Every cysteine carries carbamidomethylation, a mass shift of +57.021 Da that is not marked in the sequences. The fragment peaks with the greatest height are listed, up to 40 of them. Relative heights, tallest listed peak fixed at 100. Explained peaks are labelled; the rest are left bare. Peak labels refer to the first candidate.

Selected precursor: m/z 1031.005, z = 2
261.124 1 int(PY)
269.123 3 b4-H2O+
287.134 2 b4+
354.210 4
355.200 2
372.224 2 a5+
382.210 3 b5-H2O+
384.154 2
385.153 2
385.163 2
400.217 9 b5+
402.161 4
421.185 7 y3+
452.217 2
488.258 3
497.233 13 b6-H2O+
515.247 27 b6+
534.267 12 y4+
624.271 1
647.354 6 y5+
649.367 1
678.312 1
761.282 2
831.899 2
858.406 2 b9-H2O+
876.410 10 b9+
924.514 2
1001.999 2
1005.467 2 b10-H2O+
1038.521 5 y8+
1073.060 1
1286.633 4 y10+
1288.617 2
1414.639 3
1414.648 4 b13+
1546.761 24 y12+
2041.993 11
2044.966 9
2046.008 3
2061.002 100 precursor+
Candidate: GGTALDPYTFDYLLLCNK
Estimated confidence: secure, 99%
Modifications: only the fixed ones | Chemical formula: C94H141N21O29S | Theoretical neutral mass: 2059.9925 Da | Matched intensity: 79% | Bonds covered: 9 of 17 | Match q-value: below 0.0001

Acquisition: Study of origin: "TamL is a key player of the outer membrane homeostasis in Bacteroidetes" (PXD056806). Species of origin: Flavobacterium johnsoniae. Conditions of this sample: medium: CYE medium. The protease used was trypsin. The instrument used was timsTOF Pro.